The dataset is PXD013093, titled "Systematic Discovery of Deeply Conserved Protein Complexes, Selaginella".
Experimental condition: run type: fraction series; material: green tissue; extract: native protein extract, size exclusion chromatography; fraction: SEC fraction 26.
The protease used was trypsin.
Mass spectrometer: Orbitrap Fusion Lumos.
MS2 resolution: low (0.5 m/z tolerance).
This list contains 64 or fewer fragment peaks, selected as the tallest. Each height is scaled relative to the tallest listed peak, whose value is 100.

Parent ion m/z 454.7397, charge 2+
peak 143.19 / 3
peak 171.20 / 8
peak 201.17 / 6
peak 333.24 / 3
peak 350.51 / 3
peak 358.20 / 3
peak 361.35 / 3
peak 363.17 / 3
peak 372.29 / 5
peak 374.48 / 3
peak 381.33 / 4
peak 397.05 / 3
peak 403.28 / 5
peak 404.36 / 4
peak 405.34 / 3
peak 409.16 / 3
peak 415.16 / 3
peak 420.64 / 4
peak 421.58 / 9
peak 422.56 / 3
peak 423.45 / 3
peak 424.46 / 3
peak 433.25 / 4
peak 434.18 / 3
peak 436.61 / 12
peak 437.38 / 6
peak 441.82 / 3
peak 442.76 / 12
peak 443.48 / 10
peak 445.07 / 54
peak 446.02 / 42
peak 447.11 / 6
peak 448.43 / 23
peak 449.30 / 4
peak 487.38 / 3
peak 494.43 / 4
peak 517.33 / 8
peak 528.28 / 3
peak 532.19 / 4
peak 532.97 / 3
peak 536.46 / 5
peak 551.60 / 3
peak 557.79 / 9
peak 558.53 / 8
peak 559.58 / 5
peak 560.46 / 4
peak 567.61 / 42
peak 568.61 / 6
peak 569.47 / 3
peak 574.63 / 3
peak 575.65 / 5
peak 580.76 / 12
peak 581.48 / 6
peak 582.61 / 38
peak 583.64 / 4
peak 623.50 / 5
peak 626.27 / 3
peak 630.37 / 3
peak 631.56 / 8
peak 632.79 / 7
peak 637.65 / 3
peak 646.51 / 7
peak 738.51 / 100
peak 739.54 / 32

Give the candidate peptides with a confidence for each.
1. AVDELSFK 90%

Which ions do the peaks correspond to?
143.19: a2
171.20: b2
381.33: y3
415.16: b4
494.43: y4
528.28: b5
623.50: y5
738.51: y6
739.54: y6 iso1

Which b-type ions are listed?
b2, b4 and b5.

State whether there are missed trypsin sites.
It has none.